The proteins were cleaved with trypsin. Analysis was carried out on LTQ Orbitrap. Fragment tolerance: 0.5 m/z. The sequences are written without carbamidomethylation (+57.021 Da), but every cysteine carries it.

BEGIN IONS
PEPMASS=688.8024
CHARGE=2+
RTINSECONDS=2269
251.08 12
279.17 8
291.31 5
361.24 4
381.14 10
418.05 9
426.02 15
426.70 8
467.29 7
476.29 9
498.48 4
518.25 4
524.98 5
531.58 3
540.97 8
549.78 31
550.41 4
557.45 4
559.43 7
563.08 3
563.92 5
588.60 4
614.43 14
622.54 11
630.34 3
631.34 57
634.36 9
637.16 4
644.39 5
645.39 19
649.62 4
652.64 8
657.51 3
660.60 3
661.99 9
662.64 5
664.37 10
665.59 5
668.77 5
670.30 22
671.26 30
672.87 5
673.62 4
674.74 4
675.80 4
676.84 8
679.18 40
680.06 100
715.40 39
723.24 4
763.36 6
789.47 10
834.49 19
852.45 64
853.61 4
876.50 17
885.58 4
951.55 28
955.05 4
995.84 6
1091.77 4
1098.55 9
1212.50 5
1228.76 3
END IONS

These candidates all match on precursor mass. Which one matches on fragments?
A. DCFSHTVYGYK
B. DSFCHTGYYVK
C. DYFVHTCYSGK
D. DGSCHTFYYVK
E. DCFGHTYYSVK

It is C, DYFVHTCYSGK.

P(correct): 0.99
Fragment matches: 251.08 = a2, 279.17 = b2, 291.31 = y3, 476.29 = y8²⁺, 540.97 = y9-H2O²⁺, 549.78 = y9²⁺, 614.43 = y5, 622.54 = y10-H2O²⁺, 631.34 = y10²⁺, 634.36 = a5, 644.39 = b5-H2O, 645.39 = b5-NH3, 680.06 = prec-H2O²⁺, 715.40 = y6, 763.36 = b6, 834.49 = y7-H2O, 852.45 = y7, 853.61 = y7 M+1, 951.55 = y8, 1098.55 = y9, 1212.50 = b10-H2O